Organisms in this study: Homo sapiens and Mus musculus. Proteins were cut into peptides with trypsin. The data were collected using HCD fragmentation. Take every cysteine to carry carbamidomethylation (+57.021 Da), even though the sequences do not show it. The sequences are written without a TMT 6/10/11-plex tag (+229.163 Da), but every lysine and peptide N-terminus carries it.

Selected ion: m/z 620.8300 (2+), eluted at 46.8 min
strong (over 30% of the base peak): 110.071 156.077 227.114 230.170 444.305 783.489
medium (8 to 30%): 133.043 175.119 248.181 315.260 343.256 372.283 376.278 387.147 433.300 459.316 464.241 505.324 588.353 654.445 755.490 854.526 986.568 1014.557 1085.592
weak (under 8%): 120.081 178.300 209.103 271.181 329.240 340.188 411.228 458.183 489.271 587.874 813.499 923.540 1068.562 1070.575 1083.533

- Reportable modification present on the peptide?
  Nope.

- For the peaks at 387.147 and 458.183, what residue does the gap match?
  Peak-to-peak difference 71.036; matches alanine (A), residue mass 71.037.

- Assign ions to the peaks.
  110.07 imm. H
133.04 imm. C(cam)
156.08 y1
209.10 y2-18
227.11 y2
230.17 whole tag
315.26 a1
340.19 internal PLE
343.26 b1
387.15 y3
411.23 internal PLEA
444.31 b2
458.18 y4
654.45 b4
755.49 a5
783.49 b5
854.53 b6
1014.56 b7
1085.59 b8

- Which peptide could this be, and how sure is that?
  LTPLEACAH (0.99)